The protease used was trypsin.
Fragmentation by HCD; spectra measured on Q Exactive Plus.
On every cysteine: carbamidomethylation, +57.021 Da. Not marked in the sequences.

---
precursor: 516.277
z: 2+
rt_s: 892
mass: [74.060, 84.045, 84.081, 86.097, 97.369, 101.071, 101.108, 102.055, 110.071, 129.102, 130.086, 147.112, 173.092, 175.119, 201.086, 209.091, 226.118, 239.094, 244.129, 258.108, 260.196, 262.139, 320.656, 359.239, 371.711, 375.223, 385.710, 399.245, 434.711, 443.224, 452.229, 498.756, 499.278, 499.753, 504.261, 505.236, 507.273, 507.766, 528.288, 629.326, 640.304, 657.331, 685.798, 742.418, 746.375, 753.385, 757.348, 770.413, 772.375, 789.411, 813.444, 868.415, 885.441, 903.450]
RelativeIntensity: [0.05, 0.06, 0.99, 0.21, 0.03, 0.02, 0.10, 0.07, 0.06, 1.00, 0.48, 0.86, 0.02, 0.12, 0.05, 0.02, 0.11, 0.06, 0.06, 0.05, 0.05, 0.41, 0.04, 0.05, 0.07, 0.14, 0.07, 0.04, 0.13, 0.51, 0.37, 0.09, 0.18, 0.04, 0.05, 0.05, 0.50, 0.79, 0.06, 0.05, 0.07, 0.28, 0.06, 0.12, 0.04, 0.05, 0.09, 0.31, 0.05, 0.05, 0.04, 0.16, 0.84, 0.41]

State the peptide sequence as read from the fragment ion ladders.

The precursor's neutral mass is 1030.539 Da, given m/z 516.277 and charge 2+.

We read the y series from the C-terminus, starting from water plus a proton (19.018):
y1 147.112: +128.094 = K
y2 262.139: +115.027 = D
y3 375.223: +113.084 = L/I
y4 504.261: +129.038 = E
y6 789.411: +285.150 = perhaps E + R, or V + W (order unknown)
y7 903.450: +114.039 = N
What remains between the final y ion and the whole peptide (MH+)? 128.10 = K

b series, N-terminal residue first, counted from a proton (1.007):
b 399.245: +398.238 = a gap of unknown composition
b 528.288: +129.043 = E
b 657.331: +129.043 = E
b 770.413: +113.082 = L/I
b 885.441: +115.028 = D
Mass difference, last b ion to MH+ minus H2O: 128.10 = K

Between the cleavages of b 399.245 and y 789.411, by the precursor mass: 156.10 = R

For the matched peptide, KNREELDK, the calculated mass is 1030.541 Da. These steps cannot tell L from I.

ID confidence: 99%
Fragment ions: 147.112 -> y_1, 262.139 -> y_2, 375.223 -> y_3, 504.261 -> y_4, 789.411 -> y_6, 903.450 -> y_7, 452.229 -> y_7^2, 399.245 -> b_3, 528.288 -> b_4, 657.331 -> b_5, 770.413 -> b_6, 385.710 -> b_6^2, 885.441 -> b_7, 443.224 -> b_7^2, 129.102 -> y_1-H2O, 130.086 -> y_1-NH3, 244.129 -> y_2-H2O, 772.375 -> y_6-NH3, 226.118 -> b_2-NH3, 640.304 -> b_5-NH3, 320.656 -> b_5-NH3^2, 753.385 -> b_6-NH3, 868.415 -> b_7-NH3, 434.711 -> b_7-NH3^2, 101.108 -> a_1, 742.418 -> a_6, 507.273 -> prec-H2O^2, 507.766 -> prec-NH3^2, 84.045 -> imm E-H2O, 84.081 -> imm K-NH3, 86.097 -> imm L/I, 102.055 -> imm E